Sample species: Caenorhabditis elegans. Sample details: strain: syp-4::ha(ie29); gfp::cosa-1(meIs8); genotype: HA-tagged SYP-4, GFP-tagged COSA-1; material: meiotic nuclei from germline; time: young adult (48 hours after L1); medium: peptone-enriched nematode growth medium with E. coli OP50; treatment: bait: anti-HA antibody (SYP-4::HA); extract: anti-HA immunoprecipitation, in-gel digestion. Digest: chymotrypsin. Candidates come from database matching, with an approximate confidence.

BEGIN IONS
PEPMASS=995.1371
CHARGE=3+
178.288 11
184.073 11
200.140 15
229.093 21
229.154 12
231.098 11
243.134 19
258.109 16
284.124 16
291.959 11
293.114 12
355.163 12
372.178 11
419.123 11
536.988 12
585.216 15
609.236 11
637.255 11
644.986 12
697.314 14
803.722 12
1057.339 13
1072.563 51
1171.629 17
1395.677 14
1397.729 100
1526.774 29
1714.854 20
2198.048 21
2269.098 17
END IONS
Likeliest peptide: AGETENIAPEGAESTEPEVPREKTAEEL
Confidence in the match: highly likely
PTMs: none
Chemical formula: C124H199N33O52
Monoisotopic mass: 2982.3942 Da
Matched intensity: 66%
Backbone bonds with an ion: 8 of 27
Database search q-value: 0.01
Organism: Caenorhabditis elegans
Neutral mass: 2982.389 Da
Order not shown by the fragments: A1-E3, T4-I7, P9-E13, S14-T15, P17-E18, P20-L28
Fragment ions: 1072.56 is y9 | 1171.63 is y10 +V | 1397.73 is y12 +PE | 1526.77 is y13 +E | 1714.85 is y15 +ST | 2198.05 is y20 | 2269.10 is y21 +A | 258.11 is b3 +AGE | 243.13 is y2-18 | 372.18 is y3-18 | 585.22 is b6-17 | 697.31 is b7-18 | 231.10 is int(ET) | 284.12 is int(PEG) | 355.16 is int(APEG)